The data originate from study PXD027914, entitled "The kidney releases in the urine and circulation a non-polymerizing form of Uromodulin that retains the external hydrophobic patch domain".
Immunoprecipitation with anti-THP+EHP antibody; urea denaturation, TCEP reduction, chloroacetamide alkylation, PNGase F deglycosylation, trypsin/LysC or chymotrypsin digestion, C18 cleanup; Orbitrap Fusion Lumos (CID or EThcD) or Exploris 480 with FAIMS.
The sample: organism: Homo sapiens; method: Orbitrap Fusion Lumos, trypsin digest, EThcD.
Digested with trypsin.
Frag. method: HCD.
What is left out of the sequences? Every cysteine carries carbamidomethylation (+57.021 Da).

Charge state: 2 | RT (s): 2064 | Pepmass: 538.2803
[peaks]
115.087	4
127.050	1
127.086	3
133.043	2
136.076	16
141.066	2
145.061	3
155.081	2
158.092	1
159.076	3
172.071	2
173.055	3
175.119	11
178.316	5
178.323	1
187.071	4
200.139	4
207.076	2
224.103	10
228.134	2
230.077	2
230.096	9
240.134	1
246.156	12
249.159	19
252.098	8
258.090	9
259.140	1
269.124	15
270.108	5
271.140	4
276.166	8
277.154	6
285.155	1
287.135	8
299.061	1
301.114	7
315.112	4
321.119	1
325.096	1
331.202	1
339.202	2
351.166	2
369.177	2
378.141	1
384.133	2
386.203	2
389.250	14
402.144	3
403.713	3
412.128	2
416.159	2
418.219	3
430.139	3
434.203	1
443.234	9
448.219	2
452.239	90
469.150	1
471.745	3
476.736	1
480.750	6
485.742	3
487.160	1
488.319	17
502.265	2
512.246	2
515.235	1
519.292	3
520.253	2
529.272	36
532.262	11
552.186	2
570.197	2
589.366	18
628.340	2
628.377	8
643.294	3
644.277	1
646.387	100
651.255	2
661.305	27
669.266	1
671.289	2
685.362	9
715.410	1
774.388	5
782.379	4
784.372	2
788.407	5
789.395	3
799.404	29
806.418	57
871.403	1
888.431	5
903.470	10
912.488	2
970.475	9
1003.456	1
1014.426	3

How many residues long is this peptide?
10 residues in total.

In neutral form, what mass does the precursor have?
Neutral mass: 1074.546 Da; formula: (m/z − 1.00728) × 2.

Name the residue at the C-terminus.
That is arginine (R).

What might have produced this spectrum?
{"YLNGVPADAR": "confident"}

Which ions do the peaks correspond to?
ion	m/z
Imm-Y	136.076
y_1-17	158.092
y_1	175.119
y_2	246.156
a_2	249.159
internal NGV	271.140
b_2	277.154
internal LNG	285.155
b_4	448.219
y_5-17	512.246
y_5	529.272
y_6	628.340
y_7	685.362
y_8-17	782.379
y_8	799.404
y_9	912.488
Looks chimeric with: ADNIENGWR (2+, m/z 537.75): b_2 187.071, b_3 301.114, y_3 418.219, y_4 532.262, y_5 661.305, y_6 774.388, y_7 888.431, y_8 1003.456